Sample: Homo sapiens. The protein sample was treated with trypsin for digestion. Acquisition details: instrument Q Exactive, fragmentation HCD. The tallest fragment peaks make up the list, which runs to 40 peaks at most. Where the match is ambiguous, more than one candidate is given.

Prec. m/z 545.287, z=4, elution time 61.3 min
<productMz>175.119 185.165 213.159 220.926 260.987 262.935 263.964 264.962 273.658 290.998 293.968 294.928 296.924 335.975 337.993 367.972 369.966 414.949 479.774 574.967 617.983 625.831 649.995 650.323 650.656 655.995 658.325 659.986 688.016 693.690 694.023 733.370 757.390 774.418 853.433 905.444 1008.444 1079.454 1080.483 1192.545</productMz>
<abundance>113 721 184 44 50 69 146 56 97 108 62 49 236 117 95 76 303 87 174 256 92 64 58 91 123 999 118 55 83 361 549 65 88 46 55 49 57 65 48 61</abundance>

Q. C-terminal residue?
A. The residue is arginine (R).

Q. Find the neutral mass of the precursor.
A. The neutral mass is 2177.119 Da, from (m/z − 1.00728) × 4.

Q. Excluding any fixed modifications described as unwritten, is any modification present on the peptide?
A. No.

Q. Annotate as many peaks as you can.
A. 175.119 y1+ +R; 273.658 y4++ +TNR; 774.418 y6+ +VE; 479.774 y8++ +AL; 625.831 y10++ +YE; 733.370 y12++ +SQ; 574.967 y14+++ +TR; 617.983 y15+++ +E; 655.995 y16+++ +N; 693.690 y17+++ +L; 213.159 b2+ +VL; 658.325 y5-NH3+; 757.390 y6-NH3+; 853.433 y14-NH3++; 185.165 a2+; 694.023 y17+++ iso1

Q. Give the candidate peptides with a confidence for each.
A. VLNETRSQYEALVETNRR 99%

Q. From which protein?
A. Keratin, type I cuticular Ha1 (KRT31, Q15323), residues 224 to 241 (other genes whose proteins hold it: 1).

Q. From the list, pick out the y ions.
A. y1, y4, y6, y8, y10, y12, y14, y15, y16 and y17.

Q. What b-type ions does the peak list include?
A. b2.

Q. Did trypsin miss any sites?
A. 2, C-terminal to R6 and R17.